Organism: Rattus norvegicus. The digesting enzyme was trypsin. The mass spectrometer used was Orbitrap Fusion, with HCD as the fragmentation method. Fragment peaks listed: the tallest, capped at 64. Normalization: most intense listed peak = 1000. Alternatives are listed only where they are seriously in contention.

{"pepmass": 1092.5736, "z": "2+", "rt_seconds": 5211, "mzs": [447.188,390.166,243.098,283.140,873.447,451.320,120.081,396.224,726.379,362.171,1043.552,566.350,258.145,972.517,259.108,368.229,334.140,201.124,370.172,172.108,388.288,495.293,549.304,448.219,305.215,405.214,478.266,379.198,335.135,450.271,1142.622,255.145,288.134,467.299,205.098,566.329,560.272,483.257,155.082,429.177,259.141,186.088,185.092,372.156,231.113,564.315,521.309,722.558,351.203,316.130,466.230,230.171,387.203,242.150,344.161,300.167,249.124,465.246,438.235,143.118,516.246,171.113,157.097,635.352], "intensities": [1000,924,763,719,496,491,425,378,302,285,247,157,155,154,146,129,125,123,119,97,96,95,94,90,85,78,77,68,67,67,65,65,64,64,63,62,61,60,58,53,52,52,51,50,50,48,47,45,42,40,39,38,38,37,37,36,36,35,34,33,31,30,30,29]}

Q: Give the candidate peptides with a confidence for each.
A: [Acetyl]-AEFGISPGQLVAVFC[Carbamidomethyl]DK[TMTpro]
Confidence: very strong, 99%
Not ruled out: -

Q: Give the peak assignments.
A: 120.081 -> immonium F | 143.118 -> internal-GI-CO | 155.082 -> internal-PG | 157.097 -> internal-SP-CO | 171.113 -> internal-GI | 185.092 -> internal-SP | 186.088 -> internal-GQ | 201.124 -> internal-IS | 205.098 -> internal-FG | 242.150 -> internal-QL | 243.098 -> b2+ | 258.145 -> internal-GIS | 283.140 -> internal-PGQ | 305.215 -> whole tag | 316.130 -> internal-EFG-H2O | 334.140 -> internal-EFG | 362.171 -> a3+ | 370.172 -> internal-SPGQ | 372.156 -> b3-H2O+ | 390.166 -> b3+ | 396.224 -> internal-PGQL | 405.214 -> internal-FGIS | 429.177 -> b4-H2O+ | 447.188 -> b4+ | 451.320 -> y1+ | 495.293 -> internal-PGQLV | 560.272 -> b5+ | 566.329 -> internal-PGQLVA | 566.350 -> y2+ | 726.379 -> y3+ | 873.447 -> y4+ | 972.517 -> y5+ | 1043.552 -> y6+ | 1142.622 -> y7+

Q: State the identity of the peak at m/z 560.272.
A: The signal at m/z 560.272 corresponds to b5+, namely the first 5 residues (AEFGI), charge 1+.

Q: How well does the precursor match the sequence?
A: Theory gives m/z 1092.5701; the error is then +3.2 ppm.

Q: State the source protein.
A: Anamorsin (Ciapin1, Q5XID1), residues 2 to 18.

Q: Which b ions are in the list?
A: b2, b3, b4 and b5.